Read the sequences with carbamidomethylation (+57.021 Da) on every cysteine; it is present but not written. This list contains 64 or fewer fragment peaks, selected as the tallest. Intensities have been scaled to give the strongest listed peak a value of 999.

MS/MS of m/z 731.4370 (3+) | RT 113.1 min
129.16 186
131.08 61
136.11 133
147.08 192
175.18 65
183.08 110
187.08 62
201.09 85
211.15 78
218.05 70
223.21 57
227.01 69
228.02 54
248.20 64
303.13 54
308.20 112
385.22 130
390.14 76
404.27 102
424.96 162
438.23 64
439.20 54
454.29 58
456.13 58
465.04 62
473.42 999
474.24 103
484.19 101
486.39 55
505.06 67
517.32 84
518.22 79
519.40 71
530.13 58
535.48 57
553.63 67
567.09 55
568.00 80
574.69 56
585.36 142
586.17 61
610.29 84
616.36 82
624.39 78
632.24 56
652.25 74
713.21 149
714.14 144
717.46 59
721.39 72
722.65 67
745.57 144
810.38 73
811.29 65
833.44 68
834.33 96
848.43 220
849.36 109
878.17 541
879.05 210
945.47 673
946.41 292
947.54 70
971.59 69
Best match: KVPIPPIPEYLPPVNLIHR (99%)
PTMs: none
Precursor error: +0.5 ppm
Share of listed intensity explained: 53%
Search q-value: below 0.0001
Organism: Mus musculus
Residues the ladder does not order: K1-I4, P8-E9, N15-H18
Ions assigned: 175.18 y1, 652.25 y5, 848.43 y7, 945.47 y8, 473.42 y8 2+, 878.17 y15 2+, 438.23 b4, 535.48 b5, 632.24 b6, 745.57 b7, 971.59 b9, 486.39 b9 2+, 568.00 b10 2+, 624.39 b11 2+, 721.39 b13 2+, 308.20 b3-NH3, 517.32 b5-H2O, 424.96 y7 2+ or y3, 136.11 Imm-Y, 849.36 y7 isotope, 946.41 y8 isotope

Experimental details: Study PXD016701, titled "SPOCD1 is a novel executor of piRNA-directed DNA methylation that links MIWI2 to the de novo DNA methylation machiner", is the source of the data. Sample from Mus musculus. Sample conditions: material: foetal testis; time: embryonic day 16.5; genotype: Spocd1 HA-tagged (Spocd1HA/+); treatment: benzonase; extract: anti-HA immunoprecipitation. The digesting enzyme was trypsin. Instrument used: Orbitrap Fusion Lumos. Fragmentation used: HCD. Fragments were measured at unit resolution, so match them within 0.5 m/z.